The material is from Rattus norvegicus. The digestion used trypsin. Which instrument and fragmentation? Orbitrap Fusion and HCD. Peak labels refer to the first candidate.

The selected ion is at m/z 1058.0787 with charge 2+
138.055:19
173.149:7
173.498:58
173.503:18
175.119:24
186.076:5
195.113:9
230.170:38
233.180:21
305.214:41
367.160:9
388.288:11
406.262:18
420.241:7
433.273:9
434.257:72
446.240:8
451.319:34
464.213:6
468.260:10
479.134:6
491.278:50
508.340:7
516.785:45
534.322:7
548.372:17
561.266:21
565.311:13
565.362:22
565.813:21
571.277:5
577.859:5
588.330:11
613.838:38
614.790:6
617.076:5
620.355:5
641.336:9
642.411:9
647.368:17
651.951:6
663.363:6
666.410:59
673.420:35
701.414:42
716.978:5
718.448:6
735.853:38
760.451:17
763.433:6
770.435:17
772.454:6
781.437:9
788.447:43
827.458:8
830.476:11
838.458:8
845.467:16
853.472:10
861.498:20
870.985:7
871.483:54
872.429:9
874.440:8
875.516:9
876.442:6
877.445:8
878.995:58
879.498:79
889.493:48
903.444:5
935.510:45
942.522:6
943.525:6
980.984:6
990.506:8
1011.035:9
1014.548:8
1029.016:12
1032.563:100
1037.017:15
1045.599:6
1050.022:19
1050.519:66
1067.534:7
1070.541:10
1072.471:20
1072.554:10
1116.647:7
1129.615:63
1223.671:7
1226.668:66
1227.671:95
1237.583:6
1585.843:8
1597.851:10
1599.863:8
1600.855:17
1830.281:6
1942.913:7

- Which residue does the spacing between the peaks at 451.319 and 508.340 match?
  For a gap of 57.021, the match is glycine (G), with residue mass 57.021.

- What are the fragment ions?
  451.32: y1 +K[+304.2071]
508.34: y2 +G
565.36: y3 +G
666.41: y4 +T
781.44: y5 +D
838.46: y6 +G
935.51: y7 +P
1032.56: y8 +P
516.79: y8 2+
1129.62: y9 +P
565.31: y9 2+
1226.67: y10 +P
613.84: y10 2+
434.26: b1 +[+304.2071]-E
491.28: b2 +G
588.33: b3 +P
701.41: b4 +L
788.45: b5 +S
889.49: b6 +T
763.43: y5-H2O
1014.55: y8-H2O
770.44: b5-H2O
871.48: b6-H2O
406.26: a1
673.42: a4
760.45: a5
861.50: a6
195.11: int. PP
367.16: int. PPGD
446.24: int. PPPPG
464.21: int. PPPGD
561.27: int. PPPPGD
305.21: intact tag
1227.67: y10 isotope

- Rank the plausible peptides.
  [+304.2071]-EGPLSTPPPPGDTGGK[+304.2071]
Confidence: 0.99